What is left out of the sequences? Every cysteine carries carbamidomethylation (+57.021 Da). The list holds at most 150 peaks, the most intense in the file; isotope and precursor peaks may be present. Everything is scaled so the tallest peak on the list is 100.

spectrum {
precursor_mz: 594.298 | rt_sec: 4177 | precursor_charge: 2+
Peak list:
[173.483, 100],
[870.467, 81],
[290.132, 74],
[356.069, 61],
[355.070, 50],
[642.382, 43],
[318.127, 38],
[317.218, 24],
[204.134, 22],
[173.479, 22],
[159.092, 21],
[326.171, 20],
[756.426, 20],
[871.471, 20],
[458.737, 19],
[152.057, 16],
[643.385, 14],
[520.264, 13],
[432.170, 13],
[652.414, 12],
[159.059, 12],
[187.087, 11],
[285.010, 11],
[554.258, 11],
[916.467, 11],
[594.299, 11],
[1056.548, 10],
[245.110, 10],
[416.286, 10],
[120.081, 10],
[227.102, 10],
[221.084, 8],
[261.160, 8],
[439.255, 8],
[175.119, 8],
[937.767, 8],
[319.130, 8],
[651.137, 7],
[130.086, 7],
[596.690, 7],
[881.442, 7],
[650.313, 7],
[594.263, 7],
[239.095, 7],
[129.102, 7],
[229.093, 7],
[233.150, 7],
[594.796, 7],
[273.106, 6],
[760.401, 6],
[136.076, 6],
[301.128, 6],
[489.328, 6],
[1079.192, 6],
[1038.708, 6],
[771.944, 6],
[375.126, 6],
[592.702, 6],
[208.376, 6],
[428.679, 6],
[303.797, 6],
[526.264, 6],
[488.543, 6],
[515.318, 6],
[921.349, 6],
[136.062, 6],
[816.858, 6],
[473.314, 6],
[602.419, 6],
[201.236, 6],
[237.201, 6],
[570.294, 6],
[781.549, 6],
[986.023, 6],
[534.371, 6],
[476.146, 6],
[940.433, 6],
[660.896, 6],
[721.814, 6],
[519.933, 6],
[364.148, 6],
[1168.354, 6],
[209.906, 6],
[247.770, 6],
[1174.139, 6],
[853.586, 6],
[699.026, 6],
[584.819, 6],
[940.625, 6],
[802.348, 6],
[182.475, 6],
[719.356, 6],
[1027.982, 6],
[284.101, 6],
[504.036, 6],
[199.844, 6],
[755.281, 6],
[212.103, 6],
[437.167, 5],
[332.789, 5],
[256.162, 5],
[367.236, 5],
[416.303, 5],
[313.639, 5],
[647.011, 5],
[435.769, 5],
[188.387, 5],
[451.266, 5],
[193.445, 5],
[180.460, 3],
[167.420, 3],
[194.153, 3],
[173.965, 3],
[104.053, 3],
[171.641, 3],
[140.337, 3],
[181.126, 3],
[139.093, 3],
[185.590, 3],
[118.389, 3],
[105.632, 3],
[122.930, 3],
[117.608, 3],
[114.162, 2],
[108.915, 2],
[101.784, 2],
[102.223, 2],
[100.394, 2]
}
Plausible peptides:
  MWNNPEVLGK	very high, 99%
Modified residues: none
Formula: C53H82N14O15S
Matched intensity: 36%
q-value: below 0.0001
From protein: STI1/HOP DP domain-containing protein (CHLRE_03g173350v5, A0A2K3DX75)
Protein positions: 202-211
Neutral mass: 1186.581 Da
Order not fixed by the main ion series: P5-E6, G9-K10
Interpreted peaks: 104.053 immonium M, 129.102 y1-18, 130.086 y1-17, 159.092 immonium W, 204.134 y2, 290.132 a2, 317.218 y3, 318.127 b2, 319.130 b2 iso1, 326.171 internal PEV, 416.286 y4, 432.170 b3, 439.255 internal PEVL, 520.264 y9-17^2+, 594.299 precursor^2+, 594.796 precursor^2+ iso1, 642.382 y6, 643.385 y6 iso1, 755.281 b6-17, 756.426 y7, 870.467 y8, 871.471 y8 iso1, 1056.548 y9

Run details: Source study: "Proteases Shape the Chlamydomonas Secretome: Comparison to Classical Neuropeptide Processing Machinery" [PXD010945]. In terms of species, the sample is from Chlamydomonas reinhardtii. The peptides result from digestion with trypsin. Mass spectrometer Orbitrap Fusion, fragmentation HCD.